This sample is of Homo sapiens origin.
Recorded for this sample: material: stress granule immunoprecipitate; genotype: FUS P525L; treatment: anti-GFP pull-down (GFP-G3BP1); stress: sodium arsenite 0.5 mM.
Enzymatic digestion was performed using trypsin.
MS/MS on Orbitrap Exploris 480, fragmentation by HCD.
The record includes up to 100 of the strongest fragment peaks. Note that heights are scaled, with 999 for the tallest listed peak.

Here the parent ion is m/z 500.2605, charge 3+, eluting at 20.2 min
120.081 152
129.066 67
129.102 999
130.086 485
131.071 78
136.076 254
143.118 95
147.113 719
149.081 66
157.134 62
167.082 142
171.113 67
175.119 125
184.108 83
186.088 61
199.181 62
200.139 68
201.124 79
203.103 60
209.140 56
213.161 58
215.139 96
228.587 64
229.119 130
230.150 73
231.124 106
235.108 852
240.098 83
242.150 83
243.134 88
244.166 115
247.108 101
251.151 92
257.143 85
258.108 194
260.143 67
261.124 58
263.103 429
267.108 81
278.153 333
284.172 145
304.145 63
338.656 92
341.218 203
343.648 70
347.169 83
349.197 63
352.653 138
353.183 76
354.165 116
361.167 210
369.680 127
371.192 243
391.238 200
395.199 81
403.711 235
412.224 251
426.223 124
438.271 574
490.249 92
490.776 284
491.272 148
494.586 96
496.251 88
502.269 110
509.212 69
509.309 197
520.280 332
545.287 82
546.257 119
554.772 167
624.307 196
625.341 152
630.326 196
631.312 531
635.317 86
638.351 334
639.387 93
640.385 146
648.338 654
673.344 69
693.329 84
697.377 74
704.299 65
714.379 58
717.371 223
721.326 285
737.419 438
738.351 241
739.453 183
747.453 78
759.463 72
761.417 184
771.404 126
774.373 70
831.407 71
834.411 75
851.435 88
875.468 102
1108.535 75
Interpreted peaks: {"y1": 147.113, "y2": 278.153, "y3": 391.238, "y4": 520.280, "y5": 648.338, "y6": 761.417, "y7": 875.468, "y8++": 502.269, "y10++": 635.317, "b2": 230.150, "b3++": 184.108, "b4": 496.251, "b5": 624.307, "b6": 738.351, "b6++": 369.680, "b7": 851.435, "b7++": 426.223, "b8++": 490.249, "b9": 1108.535, "b9++": 554.772, "y1-H2O": 129.102, "y1-NH3": 130.086, "y2-H2O": 260.143, "y2-NH3": 261.124, "y5-H2O": 630.326, "y5-NH3": 631.312, "b3-H2O": 349.197, "b5-NH3++": 304.145, "b6-NH3": 721.326, "b6-NH3++": 361.167, "b7-NH3": 834.411, "b9-NH3++": 546.257, "precursor-NH3+++": 494.586, "IQE-H2O internal": 353.183, "IQE internal": 371.192, "HEQN internal": 509.212}
ID: TKHEQNIQELMK
Chance of being right: 99%
Could also be: none
PTMs: none | Precursor mass error: -0.9 ppm | Matched intensity: 46% | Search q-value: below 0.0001 | From protein: Centrosomal protein of 128 kDa (CEP128, Q6ZU80) | Protein positions: 709-720 | Species: Homo sapiens